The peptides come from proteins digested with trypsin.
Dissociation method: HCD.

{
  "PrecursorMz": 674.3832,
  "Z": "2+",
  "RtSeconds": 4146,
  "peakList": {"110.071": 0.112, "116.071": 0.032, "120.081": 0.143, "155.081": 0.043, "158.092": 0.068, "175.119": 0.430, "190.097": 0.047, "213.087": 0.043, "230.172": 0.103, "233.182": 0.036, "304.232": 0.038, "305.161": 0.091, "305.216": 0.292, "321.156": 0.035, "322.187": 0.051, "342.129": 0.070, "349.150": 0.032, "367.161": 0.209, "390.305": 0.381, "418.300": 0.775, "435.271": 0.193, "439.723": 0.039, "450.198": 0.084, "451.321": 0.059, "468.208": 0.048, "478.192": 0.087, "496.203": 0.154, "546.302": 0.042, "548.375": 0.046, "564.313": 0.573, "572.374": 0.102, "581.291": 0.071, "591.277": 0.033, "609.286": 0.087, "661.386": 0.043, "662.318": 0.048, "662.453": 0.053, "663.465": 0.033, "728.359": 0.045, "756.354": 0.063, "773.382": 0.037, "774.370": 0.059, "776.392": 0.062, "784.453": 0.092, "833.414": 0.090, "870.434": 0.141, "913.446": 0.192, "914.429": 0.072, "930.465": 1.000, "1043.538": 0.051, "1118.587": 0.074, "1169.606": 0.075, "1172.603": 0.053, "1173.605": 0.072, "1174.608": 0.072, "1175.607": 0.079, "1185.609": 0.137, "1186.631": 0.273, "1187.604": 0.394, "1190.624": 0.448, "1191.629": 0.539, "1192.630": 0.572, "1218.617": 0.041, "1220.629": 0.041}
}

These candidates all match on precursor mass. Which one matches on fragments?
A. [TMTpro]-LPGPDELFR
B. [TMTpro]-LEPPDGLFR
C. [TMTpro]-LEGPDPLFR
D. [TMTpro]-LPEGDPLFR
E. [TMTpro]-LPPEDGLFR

Answer: A
How many b and y ions match? 10 for A, 5 for B, 5 for C, 6 for D and 6 for E.

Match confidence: firm, 99%
Peak labels: 175.119 = y1, 322.187 = y2, 435.271 = y3, 564.313 = y4, 776.392 = y6, 833.414 = y7, 930.465 = y8, 418.300 = b1, 572.374 = b3, 784.453 = b5, 158.092 = y1-NH3, 305.161 = y2-NH3, 546.302 = y4-H2O, 662.318 = y5-NH3, 913.446 = y8-NH3, 390.305 = a1, 155.081 = int. PG, 213.087 = int. PD, 342.129 = int. PDE, 367.161 = int. PGPD, 496.203 = int. PGPDE, 609.286 = int. PGPDEL, 120.081 = F immonium, 305.216 = whole tag